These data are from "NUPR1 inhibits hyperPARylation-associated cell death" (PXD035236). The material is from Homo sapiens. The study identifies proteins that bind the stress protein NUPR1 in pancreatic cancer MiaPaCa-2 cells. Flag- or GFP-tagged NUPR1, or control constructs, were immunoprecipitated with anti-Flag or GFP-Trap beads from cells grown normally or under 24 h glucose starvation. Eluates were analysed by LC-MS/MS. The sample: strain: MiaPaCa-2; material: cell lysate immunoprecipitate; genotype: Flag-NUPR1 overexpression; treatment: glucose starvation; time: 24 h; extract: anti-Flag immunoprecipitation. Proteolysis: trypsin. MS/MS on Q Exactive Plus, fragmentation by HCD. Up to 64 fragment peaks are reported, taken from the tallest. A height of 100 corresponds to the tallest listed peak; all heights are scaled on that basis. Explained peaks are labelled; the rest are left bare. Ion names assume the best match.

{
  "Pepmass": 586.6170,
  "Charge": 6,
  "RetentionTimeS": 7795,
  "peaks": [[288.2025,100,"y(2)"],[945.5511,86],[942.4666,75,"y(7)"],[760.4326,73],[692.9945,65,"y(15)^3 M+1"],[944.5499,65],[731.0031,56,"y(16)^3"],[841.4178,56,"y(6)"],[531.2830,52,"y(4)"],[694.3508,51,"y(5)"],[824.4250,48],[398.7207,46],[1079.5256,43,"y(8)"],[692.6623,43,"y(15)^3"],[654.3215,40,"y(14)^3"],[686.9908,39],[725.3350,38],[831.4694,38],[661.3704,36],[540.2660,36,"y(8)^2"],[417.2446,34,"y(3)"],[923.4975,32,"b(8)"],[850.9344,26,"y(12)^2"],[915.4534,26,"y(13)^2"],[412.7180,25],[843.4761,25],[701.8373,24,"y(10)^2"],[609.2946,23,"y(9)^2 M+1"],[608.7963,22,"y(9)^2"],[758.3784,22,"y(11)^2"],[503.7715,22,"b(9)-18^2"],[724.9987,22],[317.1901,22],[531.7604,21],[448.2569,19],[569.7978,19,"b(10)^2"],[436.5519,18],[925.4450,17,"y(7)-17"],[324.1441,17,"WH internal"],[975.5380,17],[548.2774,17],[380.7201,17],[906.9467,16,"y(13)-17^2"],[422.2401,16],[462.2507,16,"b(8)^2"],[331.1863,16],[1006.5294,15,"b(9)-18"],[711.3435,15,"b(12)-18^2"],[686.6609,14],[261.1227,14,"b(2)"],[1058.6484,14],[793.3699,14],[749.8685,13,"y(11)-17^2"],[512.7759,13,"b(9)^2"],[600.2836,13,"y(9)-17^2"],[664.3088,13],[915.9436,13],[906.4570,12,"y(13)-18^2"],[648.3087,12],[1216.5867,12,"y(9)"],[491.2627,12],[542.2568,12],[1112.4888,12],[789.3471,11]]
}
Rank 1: YPIEHGIITNWDDMEK[Carbamidomethyl]IWHHTFYNELR, probability 0.70; or another sequence or form, probability 0.30
Measured neutral mass: 3513.658 Da